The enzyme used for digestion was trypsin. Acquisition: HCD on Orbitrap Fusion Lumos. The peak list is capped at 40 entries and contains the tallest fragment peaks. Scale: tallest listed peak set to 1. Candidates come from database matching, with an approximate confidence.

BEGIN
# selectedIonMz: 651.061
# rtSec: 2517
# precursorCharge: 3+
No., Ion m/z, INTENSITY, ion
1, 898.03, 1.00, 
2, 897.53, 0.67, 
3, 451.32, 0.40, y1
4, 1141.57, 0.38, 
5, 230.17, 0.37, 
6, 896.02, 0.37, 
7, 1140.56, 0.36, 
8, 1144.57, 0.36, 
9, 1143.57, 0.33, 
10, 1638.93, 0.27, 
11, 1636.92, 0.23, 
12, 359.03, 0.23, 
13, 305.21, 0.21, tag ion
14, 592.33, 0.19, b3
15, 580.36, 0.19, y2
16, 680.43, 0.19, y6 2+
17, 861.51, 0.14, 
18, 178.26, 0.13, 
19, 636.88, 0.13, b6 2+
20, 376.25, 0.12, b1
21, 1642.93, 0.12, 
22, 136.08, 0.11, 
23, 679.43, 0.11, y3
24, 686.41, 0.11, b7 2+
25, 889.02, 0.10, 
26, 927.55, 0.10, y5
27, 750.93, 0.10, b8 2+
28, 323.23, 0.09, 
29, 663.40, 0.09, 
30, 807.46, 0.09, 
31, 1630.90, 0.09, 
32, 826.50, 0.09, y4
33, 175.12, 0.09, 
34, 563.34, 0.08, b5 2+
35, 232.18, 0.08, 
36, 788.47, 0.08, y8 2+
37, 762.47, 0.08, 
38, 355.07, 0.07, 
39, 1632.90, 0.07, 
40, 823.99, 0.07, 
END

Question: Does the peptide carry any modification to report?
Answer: Yes, a TMTpro tag on the N-terminus, a TMTpro tag on K4 and a TMTpro tag on K9.

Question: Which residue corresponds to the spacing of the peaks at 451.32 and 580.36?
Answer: Taking the difference yields 129.04, in agreement with glutamate (E), residue mass 129.04.

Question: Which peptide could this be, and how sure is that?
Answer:
1. [TMTpro]-ATDK[TMTpro]TFVEK[TMTpro] (almost certain, 99%)

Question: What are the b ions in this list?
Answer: b1, b3, b5, b6, b7 and b8.

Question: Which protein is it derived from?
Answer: Myosin-10 (Myh10, Q61879), residues 544 to 552.